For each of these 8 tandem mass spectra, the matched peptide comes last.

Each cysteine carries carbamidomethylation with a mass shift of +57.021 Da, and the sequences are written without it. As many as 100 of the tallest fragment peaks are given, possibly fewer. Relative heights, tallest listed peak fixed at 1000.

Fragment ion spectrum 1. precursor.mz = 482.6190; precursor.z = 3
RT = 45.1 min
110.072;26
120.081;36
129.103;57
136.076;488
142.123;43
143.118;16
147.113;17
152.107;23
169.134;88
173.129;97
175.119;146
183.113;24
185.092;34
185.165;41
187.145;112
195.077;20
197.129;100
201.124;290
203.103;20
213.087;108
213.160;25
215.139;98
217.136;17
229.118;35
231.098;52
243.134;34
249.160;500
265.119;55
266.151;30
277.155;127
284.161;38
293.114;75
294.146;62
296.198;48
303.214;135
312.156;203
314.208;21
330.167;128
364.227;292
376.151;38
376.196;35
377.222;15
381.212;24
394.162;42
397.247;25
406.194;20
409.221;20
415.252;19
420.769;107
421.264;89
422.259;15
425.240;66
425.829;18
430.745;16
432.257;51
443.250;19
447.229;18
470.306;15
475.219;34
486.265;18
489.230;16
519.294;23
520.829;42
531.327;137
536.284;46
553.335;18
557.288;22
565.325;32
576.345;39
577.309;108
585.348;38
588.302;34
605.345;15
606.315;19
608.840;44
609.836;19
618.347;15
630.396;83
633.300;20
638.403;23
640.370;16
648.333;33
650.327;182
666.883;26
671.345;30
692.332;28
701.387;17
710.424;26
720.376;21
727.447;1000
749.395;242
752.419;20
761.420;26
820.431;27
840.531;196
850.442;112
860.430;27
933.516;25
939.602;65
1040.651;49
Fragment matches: 175.119 (y1 +R); 303.214 (y2 +K); 432.257 (y3 +E); 531.327 (y4 +V); 630.396 (y5 +V); 727.447 (y6 +P); 364.227 (y6^2+); 840.531 (y7 +L); 420.769 (y7^2+); 939.602 (y8 +V); 470.306 (y8^2+); 1040.651 (y9 +T); 520.829 (y9^2+); 585.348 (y10^2+ +E); 666.883 (y11^2+ +Y); 277.155 (b2 +LY); 406.194 (b3 +E); 606.315 (b5 +TV); 710.424 (y6-NH3); 576.345 (y10-H2O^2+); 489.230 (b4-H2O); 588.302 (b5-H2O); 701.387 (b6-H2O); 249.160 (a2); 169.134 (int PV-CO); 173.129 (int TV-CO); 183.113 (int TV-H2O); 185.165 (int VL-CO); 197.129 (int PV); 201.124 (int TV); 203.103 (int ET-CO); 213.087 (int ET-H2O); 213.160 (int VL); 229.118 (int VE); 231.098 (int ET); 265.119 (int YE-CO); 293.114 (int YE); 296.198 (int PVV); 312.156 (int ETV-H2O); 314.208 (int TVL); 330.167 (int ETV); 376.151 (int YET-H2O); 394.162 (int YET); 425.240 (int PVVE); 443.250 (int ETVL); 553.335 (int PVVEK); 136.076 (imm(Y))
Best candidate: LYETVLPVVEKR
Confidence in the match: 0.99
Calculated mass: 1444.8290 Da | Backbone bonds with an ion: 11 of 11 | Order taken from the database: none

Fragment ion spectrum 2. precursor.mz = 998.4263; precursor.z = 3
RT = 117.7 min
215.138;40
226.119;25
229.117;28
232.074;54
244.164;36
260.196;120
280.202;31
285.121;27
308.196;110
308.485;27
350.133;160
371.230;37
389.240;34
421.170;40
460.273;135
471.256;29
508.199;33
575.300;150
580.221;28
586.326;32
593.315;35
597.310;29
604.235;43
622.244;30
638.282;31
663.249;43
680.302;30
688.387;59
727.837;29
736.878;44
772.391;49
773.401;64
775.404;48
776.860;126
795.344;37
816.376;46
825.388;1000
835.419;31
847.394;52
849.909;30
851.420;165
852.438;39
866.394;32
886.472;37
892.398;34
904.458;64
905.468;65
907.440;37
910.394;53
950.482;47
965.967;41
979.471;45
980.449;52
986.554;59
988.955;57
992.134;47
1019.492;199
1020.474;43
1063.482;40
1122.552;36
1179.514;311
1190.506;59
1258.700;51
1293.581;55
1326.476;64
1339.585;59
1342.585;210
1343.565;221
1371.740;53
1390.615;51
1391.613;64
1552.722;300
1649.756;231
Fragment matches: 260.196 (y2 +LK); 389.240 (y3 +E); 460.273 (y4 +A); 575.300 (y5 +D); 688.387 (y6 +I); 904.458 (y8 +SE); 1019.492 (y9 +D); 1179.514 (y10 +C); 1342.585 (y11 +Y); 1552.722 (y13 +PL); 776.860 (y13^2+); 1649.756 (y14 +P); 825.388 (y14^2+); 350.133 (b3 +SDF); 421.170 (b4 +A); 508.199 (b5 +S); 622.244 (b6 +N); 371.230 (y3-H2O); 816.376 (y14-H2O^2+); 604.235 (b6-H2O); 1326.476 (b12-NH3); 229.117 (int ID); 308.196 (int PPL); 471.256 (int PPLY); 905.468 (y8 M+1)
Best candidate: SDFASNCCSINSPPLYCDSEIDAELK via the M+1 peak
Confidence in the match: 0.85
Could also be: something unlisted [0.15]
Calculated mass: 2991.2572 Da | Backbone bonds with an ion: 15 of 25 | Order taken from the database: S1-F3, C7-S12, P14-L15, S19-E20, L25-K26

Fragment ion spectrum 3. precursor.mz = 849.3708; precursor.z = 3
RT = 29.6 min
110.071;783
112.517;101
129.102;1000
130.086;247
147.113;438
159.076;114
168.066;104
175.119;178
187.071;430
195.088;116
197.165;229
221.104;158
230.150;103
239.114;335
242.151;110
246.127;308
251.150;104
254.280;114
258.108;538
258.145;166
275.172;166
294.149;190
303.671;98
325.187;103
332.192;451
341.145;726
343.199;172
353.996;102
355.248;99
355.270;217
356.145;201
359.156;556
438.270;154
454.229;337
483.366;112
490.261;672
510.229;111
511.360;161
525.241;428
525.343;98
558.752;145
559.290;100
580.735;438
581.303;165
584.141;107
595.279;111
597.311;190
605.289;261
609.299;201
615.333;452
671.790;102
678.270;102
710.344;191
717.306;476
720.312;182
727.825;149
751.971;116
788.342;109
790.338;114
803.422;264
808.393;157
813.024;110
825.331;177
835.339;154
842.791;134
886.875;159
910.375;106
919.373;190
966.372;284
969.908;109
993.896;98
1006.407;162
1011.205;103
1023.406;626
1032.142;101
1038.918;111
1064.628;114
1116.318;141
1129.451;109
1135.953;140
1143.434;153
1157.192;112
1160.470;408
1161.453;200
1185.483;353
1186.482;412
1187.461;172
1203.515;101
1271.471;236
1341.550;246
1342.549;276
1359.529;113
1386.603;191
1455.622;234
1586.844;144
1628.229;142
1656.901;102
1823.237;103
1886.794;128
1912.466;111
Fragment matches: 147.113 (y1 +K); 275.172 (y2 +Q); 332.192 (y3 +G); 490.261 (y5 +GT); 605.289 (y6 +D); 720.312 (y7 +D); 835.339 (y8 +D); 966.372 (y9 +M); 1023.406 (y10 +G); 1160.470 (y11 +H); 580.735 (y11^2+); 187.071 (b2 +DA); 258.108 (b3 +A); 359.156 (b4 +T); 609.299 (b6 +LH); 710.344 (b7 +T); 558.752 (b11^2+); 129.102 (y1-H2O); 130.086 (y1-NH3); 258.145 (y2-NH3); 1143.434 (y11-NH3); 1341.550 (y13-H2O); 341.145 (b4-H2O); 454.229 (b5-H2O); 159.076 (a2); 581.303 (a6); 195.088 (int HG); 221.104 (int HT-H2O); 239.114 (int HT); 251.150 (int LH); 110.071 (imm(H)); 1342.549 (y13-H2O M+1)
Best candidate: DAATLHTSTAM[Oxidation]AAQHGMDDDGTGQK
Confidence in the match: 0.99
Calculated mass: 2545.0809 Da | Backbone bonds with an ion: 16 of 24 | Order taken from the database: D1-A2, L5-H6, S8-M11, A12-Q14, G21-T22

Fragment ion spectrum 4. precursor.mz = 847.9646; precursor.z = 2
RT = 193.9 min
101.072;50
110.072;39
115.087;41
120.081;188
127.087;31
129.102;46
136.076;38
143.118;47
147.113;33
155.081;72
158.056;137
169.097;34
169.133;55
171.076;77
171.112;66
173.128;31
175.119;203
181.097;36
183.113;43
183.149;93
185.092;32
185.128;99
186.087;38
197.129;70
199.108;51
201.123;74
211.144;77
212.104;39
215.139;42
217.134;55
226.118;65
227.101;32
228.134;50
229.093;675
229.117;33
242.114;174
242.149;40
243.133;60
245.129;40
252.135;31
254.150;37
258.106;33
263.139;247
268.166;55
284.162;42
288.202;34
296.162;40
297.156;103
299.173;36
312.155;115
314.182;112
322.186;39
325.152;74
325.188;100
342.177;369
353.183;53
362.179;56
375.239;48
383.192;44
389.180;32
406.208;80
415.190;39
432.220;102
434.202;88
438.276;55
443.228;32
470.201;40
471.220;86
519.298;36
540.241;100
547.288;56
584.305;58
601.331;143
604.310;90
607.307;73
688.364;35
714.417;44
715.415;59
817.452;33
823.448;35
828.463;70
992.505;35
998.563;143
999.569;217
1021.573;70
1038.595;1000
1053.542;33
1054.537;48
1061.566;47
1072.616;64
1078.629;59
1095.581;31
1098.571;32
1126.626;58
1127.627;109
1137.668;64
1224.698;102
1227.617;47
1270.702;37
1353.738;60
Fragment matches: 175.119 (y1 +R); 288.202 (y2 +L); 375.239 (y3 +S); 601.331 (y5 +PE); 714.417 (y6 +L); 828.463 (y7 +N); 1038.595 (y9 +PL); 1137.668 (y10 +V); 1224.698 (y11 +S); 1353.738 (y12 +E); 158.056 (b1 +[Carbamyl]-N); 229.093 (b2 +A); 342.177 (b3 +L); 471.220 (b4 +E); 584.305 (y5-NH3); 1021.573 (y9-NH3); 325.152 (b3-NH3); 540.241 (b5-H2O); 314.182 (a3); 443.228 (a4); 169.133 (int VP-CO); 173.128 (int SL-CO); 183.113 (int SL-H2O); 183.149 (int PL-CO); 185.128 (int AL); 197.129 (int VP); 199.108 (int PE-CO); 201.123 (int SL); 211.144 (int PL); 215.139 (int LE-CO); 227.101 (int PE); 228.134 (int LN); 243.133 (int LE); 284.162 (int SVP); 325.188 (int PLN)
Best candidate: [Carbamyl]-NALESVPLNLPESLR
Confidence in the match: 0.99
Calculated mass: 1693.8999 Da | Backbone bonds with an ion: 12 of 14 | Order taken from the database: P7-L8, P11-E12

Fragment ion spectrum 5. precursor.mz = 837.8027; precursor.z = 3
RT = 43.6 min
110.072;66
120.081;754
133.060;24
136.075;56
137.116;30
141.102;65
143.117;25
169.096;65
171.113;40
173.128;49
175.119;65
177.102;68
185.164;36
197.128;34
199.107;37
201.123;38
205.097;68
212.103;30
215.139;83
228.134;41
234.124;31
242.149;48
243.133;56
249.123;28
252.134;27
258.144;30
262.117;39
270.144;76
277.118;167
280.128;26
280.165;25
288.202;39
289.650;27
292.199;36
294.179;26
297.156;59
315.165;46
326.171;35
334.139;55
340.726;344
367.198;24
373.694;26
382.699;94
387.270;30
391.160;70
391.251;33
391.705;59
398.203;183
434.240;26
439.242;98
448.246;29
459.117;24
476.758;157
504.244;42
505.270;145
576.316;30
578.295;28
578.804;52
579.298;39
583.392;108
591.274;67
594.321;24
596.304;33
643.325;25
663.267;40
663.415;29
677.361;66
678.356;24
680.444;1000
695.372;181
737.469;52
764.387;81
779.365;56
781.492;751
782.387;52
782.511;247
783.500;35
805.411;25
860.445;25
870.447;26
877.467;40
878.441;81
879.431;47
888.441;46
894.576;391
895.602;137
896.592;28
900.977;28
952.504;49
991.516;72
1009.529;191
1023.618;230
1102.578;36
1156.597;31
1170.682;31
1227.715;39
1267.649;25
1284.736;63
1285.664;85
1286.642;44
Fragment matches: 175.119 (y1 +R); 288.202 (y2 +L); 387.270 (y3 +V); 583.392 (y5 +PV); 292.199 (y5^2+); 680.444 (y6 +P); 340.726 (y6^2+); 781.492 (y7 +T); 391.251 (y7^2+); 894.576 (y8 +I); 1023.618 (y9 +E); 1170.682 (y10 +F); 1227.715 (y11 +G); 1284.736 (y12 +G); 252.134 (b4^2+); 663.415 (y6-NH3); 243.133 (b4-H2O^2+); 143.117 (int LG-CO); 171.113 (int LG); 173.128 (int TV-CO); 177.102 (int GF-CO); 197.128 (int PV); 199.107 (int PT); 201.123 (int TV); 205.097 (int GF); 215.139 (int IT); 228.134 (int VQ); 249.123 (int FE-CO); 258.144 (int SLG); 262.117 (int GGF); 277.118 (int FE); 294.179 (int PPV); 297.156 (int SVQ-H2O); 315.165 (int SVQ); 334.139 (int GFE); 391.160 (int GGFE); 120.081 (imm(F))
Best candidate: [Carbamyl]-LKMSVQPTVSLGGFEITPPVVLR
Confidence in the match: 0.99
Calculated mass: 2510.3931 Da | Backbone bonds with an ion: 12 of 22 | Order taken from the database: L1-S4, V5-L11, P19-V20

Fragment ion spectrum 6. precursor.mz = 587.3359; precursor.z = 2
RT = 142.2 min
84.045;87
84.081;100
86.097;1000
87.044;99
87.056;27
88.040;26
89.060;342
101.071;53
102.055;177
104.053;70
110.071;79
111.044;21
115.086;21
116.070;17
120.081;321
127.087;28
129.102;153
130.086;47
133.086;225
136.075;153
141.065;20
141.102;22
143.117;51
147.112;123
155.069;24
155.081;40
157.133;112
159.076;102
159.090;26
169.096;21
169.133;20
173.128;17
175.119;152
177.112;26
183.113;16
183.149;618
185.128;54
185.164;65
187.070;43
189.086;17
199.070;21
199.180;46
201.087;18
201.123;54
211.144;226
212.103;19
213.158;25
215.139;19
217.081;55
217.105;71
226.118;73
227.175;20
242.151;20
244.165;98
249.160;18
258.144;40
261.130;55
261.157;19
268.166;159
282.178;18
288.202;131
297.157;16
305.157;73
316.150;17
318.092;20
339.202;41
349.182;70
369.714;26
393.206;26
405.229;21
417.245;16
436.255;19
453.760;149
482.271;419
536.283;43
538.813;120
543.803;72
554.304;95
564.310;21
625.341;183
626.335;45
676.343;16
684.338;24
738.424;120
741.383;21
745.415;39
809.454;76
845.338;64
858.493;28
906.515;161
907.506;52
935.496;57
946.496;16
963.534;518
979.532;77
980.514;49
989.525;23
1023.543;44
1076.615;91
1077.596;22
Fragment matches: 175.119 (y1 +R); 288.202 (y2 +L); 417.245 (y3 +E); 554.304 (y4 +H); 625.341 (y5 +A); 738.424 (y6 +L); 369.714 (y6^2+); 809.454 (y7 +A); 906.515 (y8 +P); 453.760 (y8^2+); 963.534 (y9 +G); 482.271 (y9^2+); 1076.615 (y10 +L); 538.813 (y10^2+); 211.144 (b2 +PL); 268.166 (b3 +G); 436.255 (b5 +PA); 183.149 (a2); 127.087 (int GP-CO); 141.102 (int PA-CO); 155.081 (int GP); 157.133 (int AL-CO); 169.096 (int PA); 185.128 (int AL); 226.118 (int GPA); 282.178 (int PAL); 339.202 (int LGPA); 84.045 (imm(E-H2O)); 86.097 (imm(L/I)); 102.055 (imm(E)); 110.071 (imm(H))
Best candidate: PLGPALAHELR
Confidence in the match: 0.90
Calculated mass: 1172.6666 Da | Backbone bonds with an ion: 10 of 10 | Order taken from the database: none

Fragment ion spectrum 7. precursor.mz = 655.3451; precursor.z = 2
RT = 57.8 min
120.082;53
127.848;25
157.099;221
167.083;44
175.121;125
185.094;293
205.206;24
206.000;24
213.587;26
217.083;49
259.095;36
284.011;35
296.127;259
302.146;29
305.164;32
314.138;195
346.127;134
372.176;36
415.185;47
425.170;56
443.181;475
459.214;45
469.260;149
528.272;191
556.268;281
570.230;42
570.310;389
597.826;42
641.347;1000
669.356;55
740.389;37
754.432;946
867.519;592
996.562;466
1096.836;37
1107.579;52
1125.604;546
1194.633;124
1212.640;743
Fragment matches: 175.121 (y1 +R); 469.260 (y3 +FF); 570.310 (y4 +T); 641.347 (y5 +A); 754.432 (y6 +L); 867.519 (y7 +L); 996.562 (y8 +E); 1125.604 (y9 +E); 1212.640 (y10 +S); 185.094 (b2 +PS); 314.138 (b3 +E); 443.181 (b4 +E); 556.268 (b5 +L); 669.356 (b6 +L); 740.389 (b7 +A); 305.164 (y2-NH3); 1194.633 (y10-H2O); 167.083 (b2-H2O); 296.127 (b3-H2O); 425.170 (b4-H2O); 157.099 (a2); 415.185 (a4); 528.272 (a5); 217.083 (int SE); 259.095 (int EE); 346.127 (int SEE); 459.214 (int SEEL); 120.082 (imm(F))
Best candidate: PSEELLATFFR
Confidence in the match: 0.99
Calculated mass: 1308.6714 Da | Backbone bonds with an ion: 9 of 10 | Order taken from the database: none

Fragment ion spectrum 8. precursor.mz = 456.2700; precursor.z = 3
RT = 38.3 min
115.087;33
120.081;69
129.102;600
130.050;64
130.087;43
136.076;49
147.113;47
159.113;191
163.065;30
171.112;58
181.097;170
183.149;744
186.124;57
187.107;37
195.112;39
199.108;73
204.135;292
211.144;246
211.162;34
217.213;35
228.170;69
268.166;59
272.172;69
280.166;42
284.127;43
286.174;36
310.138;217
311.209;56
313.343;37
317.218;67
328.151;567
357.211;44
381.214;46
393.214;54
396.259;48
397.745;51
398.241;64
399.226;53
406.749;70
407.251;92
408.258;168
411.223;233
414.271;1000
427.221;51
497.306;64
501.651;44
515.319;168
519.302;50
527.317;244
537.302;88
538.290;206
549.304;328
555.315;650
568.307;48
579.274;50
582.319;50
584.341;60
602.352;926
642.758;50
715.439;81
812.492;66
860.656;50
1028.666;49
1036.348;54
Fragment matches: 147.113 (y1 +K); 204.135 (y2 +G); 317.218 (y3 +L); 159.113 (y3^2+); 414.271 (y4 +P); 515.319 (y5 +T); 602.352 (y6 +S); 715.439 (y7 +L); 812.492 (y8 +P); 406.749 (y8^2+); 228.170 (b2 +KV); 555.315 (b5 +PTE); 129.102 (y1-H2O); 130.087 (y1-NH3); 186.124 (y2-H2O); 187.107 (y2-NH3); 396.259 (y4-H2O); 497.306 (y5-H2O); 584.341 (y6-H2O); 397.745 (y8-H2O^2+); 398.241 (y8-NH3^2+); 211.144 (b2-NH3); 408.258 (b4-H2O); 537.302 (b5-H2O); 538.290 (b5-NH3); 527.317 (a5); 171.112 (int LG); 181.097 (int PT-H2O); 199.108 (int PT); 268.166 (int PLG); 310.138 (int PTE-H2O); 328.151 (int PTE); 399.226 (int PLST); 427.221 (int VPTE)
Best candidate: KVPTEPLSTPLGK
Confidence in the match: 0.99
Calculated mass: 1365.7868 Da | Backbone bonds with an ion: 9 of 12 | Order taken from the database: K1-V2, P3-E5

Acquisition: The analysed material came from Homo sapiens. Frag. method: HCD.